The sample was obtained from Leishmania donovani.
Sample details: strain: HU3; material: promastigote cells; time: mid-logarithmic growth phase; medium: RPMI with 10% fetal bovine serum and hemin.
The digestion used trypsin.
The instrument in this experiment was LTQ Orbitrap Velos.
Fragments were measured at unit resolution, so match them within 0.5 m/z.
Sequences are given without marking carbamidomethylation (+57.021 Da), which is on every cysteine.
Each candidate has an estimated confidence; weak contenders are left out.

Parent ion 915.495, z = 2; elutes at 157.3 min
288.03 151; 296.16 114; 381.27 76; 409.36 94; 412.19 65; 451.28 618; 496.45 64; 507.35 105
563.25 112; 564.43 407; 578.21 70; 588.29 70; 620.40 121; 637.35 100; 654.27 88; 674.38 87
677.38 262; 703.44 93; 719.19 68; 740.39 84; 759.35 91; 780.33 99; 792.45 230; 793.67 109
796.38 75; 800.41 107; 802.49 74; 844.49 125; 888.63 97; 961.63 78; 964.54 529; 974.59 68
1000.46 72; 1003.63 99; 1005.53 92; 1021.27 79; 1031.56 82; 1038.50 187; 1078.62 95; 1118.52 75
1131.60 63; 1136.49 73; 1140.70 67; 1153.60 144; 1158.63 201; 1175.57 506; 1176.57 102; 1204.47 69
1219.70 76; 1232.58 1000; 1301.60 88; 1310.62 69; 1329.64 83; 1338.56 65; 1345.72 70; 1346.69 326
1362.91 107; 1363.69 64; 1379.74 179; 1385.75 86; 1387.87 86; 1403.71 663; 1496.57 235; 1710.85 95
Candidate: ILSIGNGPNGDDIIYLR 99%
Modifications: none; Elemental formula: C81H132N22O26; Explained intensity: 63%; Bond coverage: 11 of 16; Order not fixed by the main ion series: S3-I4, G10-D11, Y15-R17
Fragment annotation:
  296.16 b3-H2O
  409.36 b4-H2O
  451.28 y3
  564.43 y4
  588.29 y10++
  637.35 b7-H2O
  677.38 y5
  792.45 y6
  802.49 y15++
  964.54 y8
  1038.50 b11
  1078.62 y9
  1136.49 b12-NH3
  1153.60 b12
  1158.63 y10-NH3
  1175.57 y10
  1176.57 y10 isotope
  1232.58 y11
  1329.64 y12-NH3
  1346.69 y12
  1379.74 b14
  1385.75 y13-H2O
  1403.71 y13